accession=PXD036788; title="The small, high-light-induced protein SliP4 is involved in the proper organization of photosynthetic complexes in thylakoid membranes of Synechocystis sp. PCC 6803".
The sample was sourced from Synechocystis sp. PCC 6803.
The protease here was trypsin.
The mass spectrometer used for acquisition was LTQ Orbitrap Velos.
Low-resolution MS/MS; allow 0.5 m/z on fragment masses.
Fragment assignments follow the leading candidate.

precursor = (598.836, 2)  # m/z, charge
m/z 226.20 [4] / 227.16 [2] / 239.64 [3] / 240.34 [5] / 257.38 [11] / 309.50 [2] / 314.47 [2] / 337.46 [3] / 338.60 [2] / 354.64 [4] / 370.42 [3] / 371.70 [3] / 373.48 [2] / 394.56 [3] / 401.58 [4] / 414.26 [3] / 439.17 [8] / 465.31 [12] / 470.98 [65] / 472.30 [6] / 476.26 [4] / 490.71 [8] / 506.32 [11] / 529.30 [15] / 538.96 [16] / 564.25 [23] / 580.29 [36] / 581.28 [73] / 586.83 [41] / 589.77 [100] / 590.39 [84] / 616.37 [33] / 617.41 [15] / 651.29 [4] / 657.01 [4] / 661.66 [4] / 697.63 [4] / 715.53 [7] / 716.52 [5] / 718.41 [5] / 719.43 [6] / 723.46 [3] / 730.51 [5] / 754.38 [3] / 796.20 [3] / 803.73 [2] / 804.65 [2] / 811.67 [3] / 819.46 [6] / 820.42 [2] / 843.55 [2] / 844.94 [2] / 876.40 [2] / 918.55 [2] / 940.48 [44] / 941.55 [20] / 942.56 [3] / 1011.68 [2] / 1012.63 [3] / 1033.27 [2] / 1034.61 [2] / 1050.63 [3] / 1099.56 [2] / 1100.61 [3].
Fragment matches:
mz,ion
589.77,p-H2O++
581.28,b6+
470.98,y9++
940.48,y9+
616.37,y6+
564.25,b6-NH3+
941.55,y9+ isotope
617.41,y6+ isotope
529.30,y5+
465.31,b5-NH3+
506.32,y10++
715.53,y7+
651.29,b7-NH3+
414.26,y4-H2O+
843.55,y8+
1011.68,y10+
Putative IDs:
  QGAPQVSPTLAK, 99%
Mods: none | Theoretical neutral mass: 1195.6561 Da | Matched intensity: 56% | Bond coverage: 6 of 11 | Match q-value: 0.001 | Source protein: Serine/threonine-protein kinase C (spkC, P74745) | Location: 238-249 | Organism: Synechocystis sp. | Neutral mass: 1195.657 Da | Residues whose order the peaks leave open: Q1-G2, P8-K12